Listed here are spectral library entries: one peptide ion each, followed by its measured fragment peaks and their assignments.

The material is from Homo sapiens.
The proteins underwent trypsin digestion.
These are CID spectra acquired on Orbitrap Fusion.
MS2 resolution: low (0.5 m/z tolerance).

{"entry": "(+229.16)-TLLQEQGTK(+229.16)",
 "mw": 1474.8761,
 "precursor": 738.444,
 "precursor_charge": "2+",
 "productMz": [230.11, 303.18, 331.16, 376.24, 416.28, 426.22, 443.65, 444.29, 445.29, 477.30, 529.24, 534.31, 535.28, 557.38, 558.34, 644.38, 645.34, 659.72, 660.58, 662.37, 663.44, 664.67, 671.56, 685.42, 686.43, 705.50, 707.63, 713.78, 714.49, 715.67, 716.59, 720.68, 721.56, 728.80, 729.67, 730.48, 773.43, 786.46, 791.40, 792.37, 814.46, 815.44, 901.42, 902.41, 903.43, 919.50, 920.47, 942.49, 943.52, 999.53, 1032.58, 1033.55, 1100.58, 1145.62, 1146.63, 1246.70, 1247.65, 1301.64, 1317.75, 1318.71, 1319.72, 1320.70, 1321.74, 1322.73],
 "height": [15, 7, 30, 22, 8, 7, 7, 44, 9, 12, 10, 43, 11, 47, 13, 9, 20, 6, 6, 39, 11, 6, 6, 44, 12, 8, 14, 12, 11, 12, 31, 12, 7, 18, 100, 26, 12, 7, 38, 12, 39, 15, 9, 19, 6, 39, 16, 23, 10, 7, 31, 16, 11, 20, 11, 11, 7, 6, 9, 31, 25, 21, 22, 9],
 "ann": ["", "a(1)", "b(1)", "y(1)", "a(2)", "b(2)-H2O", "", "b(2)", "b(2) M+1", "y(2)", "a(3)", "y(3)", "y(3) M+1", "b(3)", "b(3) M+1", "y(4)-H2O", "y(4)-NH3", "", "", "y(4)", "y(4) M+1", "", "", "b(4)", "b(4) M+1", "", "", "", "", "", "", "", "", "", "p-H2O^2", "", "y(5)-H2O", "a(5)", "y(5)", "y(5) M+1", "b(5)", "b(5) M+1", "y(6)-H2O", "y(6)-NH3", "y(6)-NH3 M+1", "y(6)", "y(6) M+1", "b(6)", "b(6) M+1", "b(7)", "y(7)", "y(7) M+1", "b(8)", "y(8)", "y(8) M+1", "", "", "", "", "", "", "", "", ""]}
Confidence: 0.99

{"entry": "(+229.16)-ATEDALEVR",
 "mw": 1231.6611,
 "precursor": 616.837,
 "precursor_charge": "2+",
 "productMz": [230.09, 274.15, 330.29, 376.27, 377.24, 388.21, 459.22, 481.08, 487.34, 503.33, 504.32, 505.30, 515.30, 516.34, 526.33, 531.24, 540.26, 545.51, 558.35, 559.27, 560.20, 572.34, 573.36, 581.21, 584.51, 585.53, 587.34, 588.34, 589.32, 593.59, 594.53, 598.31, 599.32, 600.31, 601.36, 603.38, 604.44, 607.08, 607.99, 609.29, 629.34, 645.63, 646.31, 647.32, 674.37, 675.29, 702.37, 710.35, 717.43, 728.35, 729.32, 773.61, 774.58, 830.48, 831.47, 856.39, 931.45, 932.41, 959.48, 960.50, 1058.58, 1075.48, 1076.50, 1077.55],
 "height": [16, 67, 8, 38, 9, 11, 12, 8, 7, 10, 68, 19, 15, 8, 12, 15, 8, 8, 24, 10, 9, 32, 13, 8, 13, 8, 100, 40, 12, 9, 23, 70, 60, 12, 11, 28, 11, 31, 57, 8, 11, 11, 89, 26, 38, 13, 11, 10, 17, 35, 14, 17, 7, 17, 8, 11, 7, 13, 78, 34, 10, 14, 13, 12],
 "ann": ["", "y(2)", "", "", "", "", "", "", "", "a(3)", "", "", "", "y(4)", "", "b(3)", "", "", "", "", "", "", "", "", "", "", "y(5)", "y(5) M+1", "", "", "", "", "", "", "", "", "", "", "p-H2O^2", "", "", "", "b(4)", "b(4) M+1", "", "", "y(6)", "", "b(5)", "", "", "", "", "b(6)", "", "", "a(7)", "y(8)", "b(7)", "b(7) M+1", "b(8)", "", "", ""]}
Confidence: 0.99

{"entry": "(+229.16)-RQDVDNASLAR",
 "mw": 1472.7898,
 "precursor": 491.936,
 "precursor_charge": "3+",
 "productMz": [175.07, 230.09, 266.47, 279.20, 315.25, 316.20, 331.23, 343.24, 345.19, 359.23, 364.54, 373.43, 376.28, 386.26, 387.25, 400.35, 402.24, 418.13, 422.28, 423.20, 430.40, 438.29, 446.27, 447.24, 458.30, 459.30, 460.44, 469.54, 470.50, 471.40, 472.41, 473.29, 474.33, 475.43, 476.45, 477.58, 479.09, 480.05, 481.52, 482.46, 483.41, 486.14, 514.83, 517.30, 549.40, 558.42, 565.26, 600.74, 605.95, 612.30, 613.40, 614.63, 615.37, 631.33, 632.31, 650.42, 651.35, 658.68, 659.50, 660.45, 746.29, 826.34, 845.41, 846.49],
 "height": [8, 9, 7, 13, 86, 5, 5, 5, 6, 4, 4, 6, 7, 9, 4, 4, 5, 7, 100, 5, 4, 4, 14, 5, 19, 8, 4, 6, 6, 4, 4, 14, 18, 8, 4, 4, 10, 9, 8, 21, 10, 12, 8, 8, 11, 15, 5, 6, 10, 8, 4, 13, 8, 42, 15, 23, 5, 7, 13, 6, 8, 4, 17, 9],
 "ann": ["y(1)", "", "", "", "b(3)^2", "", "", "", "", "y(3)", "", "", "", "b(1)", "", "", "", "", "b(5)^2", "", "", "", "y(4)", "y(4) M+1", "", "", "", "", "", "", "", "", "", "", "", "", "b(6)^2", "", "", "", "", "", "b(7)^2", "y(5)", "b(8)-H2O^2", "b(8)^2", "", "", "b(9)-H2O^2", "b(3)-NH3", "b(3)-NH3 M+1", "", "", "y(6)", "y(6) M+1", "b(10)^2", "", "", "", "", "y(7)", "", "y(8)", "y(8) M+1"]}
Confidence: 0.99